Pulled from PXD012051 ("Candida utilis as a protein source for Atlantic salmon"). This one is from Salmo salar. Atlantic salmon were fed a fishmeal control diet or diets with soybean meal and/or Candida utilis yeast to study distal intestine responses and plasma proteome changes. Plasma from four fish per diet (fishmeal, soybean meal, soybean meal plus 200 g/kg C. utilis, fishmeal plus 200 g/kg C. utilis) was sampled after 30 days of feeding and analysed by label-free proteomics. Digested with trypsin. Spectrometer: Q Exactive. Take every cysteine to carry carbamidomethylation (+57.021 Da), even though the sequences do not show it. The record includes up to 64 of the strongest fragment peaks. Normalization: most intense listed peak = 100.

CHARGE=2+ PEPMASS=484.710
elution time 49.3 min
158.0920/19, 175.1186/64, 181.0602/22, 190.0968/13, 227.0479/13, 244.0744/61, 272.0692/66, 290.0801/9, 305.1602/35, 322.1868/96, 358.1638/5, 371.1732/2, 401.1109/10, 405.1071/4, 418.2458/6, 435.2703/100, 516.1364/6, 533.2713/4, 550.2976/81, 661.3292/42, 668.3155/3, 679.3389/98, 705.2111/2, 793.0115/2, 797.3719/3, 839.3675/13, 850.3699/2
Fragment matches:
175.1186: y1
322.1868: y2
435.2703: y3
550.2976: y4
679.3389: y5
839.3675: y6
290.0801: b2
158.0920: y1-NH3
305.1602: y2-NH3
418.2458: y3-NH3
533.2713: y4-NH3
661.3292: y5-H2O
272.0692: b2-H2O
401.1109: b3-H2O
516.1364: b4-H2O
405.1071: int. CED
ID: ECEDIFR
Match probability: 99%
Formula: C40H61N11O15S
Theoretical neutral mass: 967.4069 Da
Backbone bonds with an ion: 6 of 6
Organism: Salmo salar